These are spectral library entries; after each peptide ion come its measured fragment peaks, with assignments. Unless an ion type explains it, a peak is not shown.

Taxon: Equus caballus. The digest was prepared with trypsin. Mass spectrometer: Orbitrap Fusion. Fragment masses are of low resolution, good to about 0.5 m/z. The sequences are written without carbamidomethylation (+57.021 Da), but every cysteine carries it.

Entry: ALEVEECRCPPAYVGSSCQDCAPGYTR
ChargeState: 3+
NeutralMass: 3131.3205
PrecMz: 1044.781
mass, rel. int., label
593.42, 69, y5
594.45, 17, y5 isotope
664.38, 14, y6
730.00, 7, y13 2+
779.50, 11, y14 2+ or b13-H2O 2+
788.58, 24, b13 2+
824.34, 12, y7
838.16, 18, b14 2+
860.90, 9, y15 2+
866.63, 11, b15 2+
939.50, 15, y8
940.54, 10, y8 isotope
944.74, 7, b17-H2O 2+
987.54, 12, b8
993.43, 32, y18 2+
1024.55, 7, b18-H2O 2+
1067.59, 10, y9
1073.75, 15, y19 2+
1147.59, 29, b9
1148.61, 13, b9 isotope
1227.61, 9, y10
1231.77, 9, y21 2+
1234.99, 12, b21 2+
1261.80, 21, b22-H2O 2+
1270.81, 100, b22 2+
1296.24, 9, y22 2+
1314.61, 8, y11
1412.71, 9, b12
1429.42, 20, b25 2+
1458.64, 20, y13
1459.66, 10, y13 isotope
1674.86, 9, b14
ID confidence: secure

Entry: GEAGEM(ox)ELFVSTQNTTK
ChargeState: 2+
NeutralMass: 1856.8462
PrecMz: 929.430
mass, rel. int., label
463.20, 8, y4
591.33, 7, y5
692.37, 22, y6
720.22, 7, b7
779.41, 100, y7
780.38, 26, y7 isotope
815.32, 8, b8-H2O
833.32, 27, b8
834.41, 8, b8 isotope
836.58, 22, y15 2+
861.36, 7, y8-NH3
878.42, 54, y8
879.48, 16, y8 isotope
920.57, 25, p-H2O 2+
962.42, 12, b9-H2O
980.37, 21, b9
981.30, 9, b9 isotope
1025.54, 54, y9
1026.46, 16, y9 isotope
1061.40, 17, b10-H2O
1079.41, 60, b10
1080.43, 20, b10 isotope
1138.56, 18, y10
1166.46, 12, b11
1414.56, 14, y12
1415.53, 9, y12 isotope
ID confidence: secure

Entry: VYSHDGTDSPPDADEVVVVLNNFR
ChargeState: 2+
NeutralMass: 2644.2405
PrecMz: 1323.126
mass, rel. int., label
663.44, 47, y5
875.41, 73, b8
944.43, 68, b9-H2O
962.41, 67, b9
1059.73, 47, y9
1188.73, 78, y10
1271.53, 70, b12
1303.78, 38, y11
1457.70, 51, b14
1586.78, 74, y14
1683.91, 97, y15
1684.88, 93, y15 isotope
1770.92, 77, y16
1771.99, 100, y16 isotope
1982.92, 52, b19
ID confidence: secure